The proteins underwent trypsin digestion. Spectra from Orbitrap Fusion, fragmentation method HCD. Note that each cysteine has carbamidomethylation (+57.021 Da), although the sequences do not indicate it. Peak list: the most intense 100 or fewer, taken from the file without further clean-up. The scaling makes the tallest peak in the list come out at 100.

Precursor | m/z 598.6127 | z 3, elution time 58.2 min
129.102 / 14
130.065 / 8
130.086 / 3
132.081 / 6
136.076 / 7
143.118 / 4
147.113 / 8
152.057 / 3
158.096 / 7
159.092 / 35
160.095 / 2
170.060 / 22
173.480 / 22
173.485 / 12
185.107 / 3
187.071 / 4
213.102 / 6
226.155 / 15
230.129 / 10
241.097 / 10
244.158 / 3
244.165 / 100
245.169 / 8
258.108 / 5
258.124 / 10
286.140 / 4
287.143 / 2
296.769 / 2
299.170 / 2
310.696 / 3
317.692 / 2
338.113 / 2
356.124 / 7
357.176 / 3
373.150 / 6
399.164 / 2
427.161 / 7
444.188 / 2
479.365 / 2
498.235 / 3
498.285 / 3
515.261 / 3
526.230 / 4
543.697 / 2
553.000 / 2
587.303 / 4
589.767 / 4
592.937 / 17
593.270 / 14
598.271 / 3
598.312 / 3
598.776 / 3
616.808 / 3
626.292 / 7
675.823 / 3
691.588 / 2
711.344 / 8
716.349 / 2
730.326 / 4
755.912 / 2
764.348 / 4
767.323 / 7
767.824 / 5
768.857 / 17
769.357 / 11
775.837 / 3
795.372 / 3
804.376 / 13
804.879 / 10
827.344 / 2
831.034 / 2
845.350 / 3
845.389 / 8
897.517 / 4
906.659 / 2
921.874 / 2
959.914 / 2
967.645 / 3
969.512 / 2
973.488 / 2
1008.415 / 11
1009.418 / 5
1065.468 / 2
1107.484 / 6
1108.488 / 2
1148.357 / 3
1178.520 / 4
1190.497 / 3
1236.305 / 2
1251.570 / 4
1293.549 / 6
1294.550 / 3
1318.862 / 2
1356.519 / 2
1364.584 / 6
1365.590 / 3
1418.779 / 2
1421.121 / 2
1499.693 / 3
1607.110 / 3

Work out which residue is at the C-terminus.
Lysine, K.

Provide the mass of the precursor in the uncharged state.
M = (m/z − 1.00728) × 3 = 1792.816 Da.

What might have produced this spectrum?
- WADAVYDKEEVEDPK, probability 99%

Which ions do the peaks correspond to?
129.102 = y1-18; 130.086 = y1-17; 136.076 = immonium Y; 147.113 = y1; 159.092 = immonium W; 160.095 = immonium W M+1; 187.071 = int AD; 226.155 = y2-18; 230.129 = a2; 244.165 = y2; 245.169 = y2 M+1; 258.108 = int ADA; 258.124 = b2; 286.140 = int DAV; 357.176 = int ADAV; 373.150 = b3; 444.188 = b4; 587.303 = y5; 592.937 = p-17^3+; 593.270 = p-17^3+ M+1; 626.292 = y10^2+; 675.823 = y11^2+; 711.344 = y12^2+; 716.349 = y6; 767.323 = b13-17^2+; 767.824 = b13-17^2+ M+1; 768.857 = y13^2+; 769.357 = y13^2+ M+1; 775.837 = b13^2+; 795.372 = y14-18^2+; 804.376 = y14^2+; 804.879 = y14^2+ M+1; 845.389 = y7; 973.488 = y8; 1190.497 = b10-17; 1251.570 = y10

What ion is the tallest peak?
The peak at m/z 244.165 is y2: the last 2 residues (PK), charge 1+.

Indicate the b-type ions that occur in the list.
b2, b3, b4 and b13.

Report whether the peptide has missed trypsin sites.
Yes: after K8 (1 in all).

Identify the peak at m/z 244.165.
mz=244.165; ion=y2; description=the last 2 residues (PK), charge 1+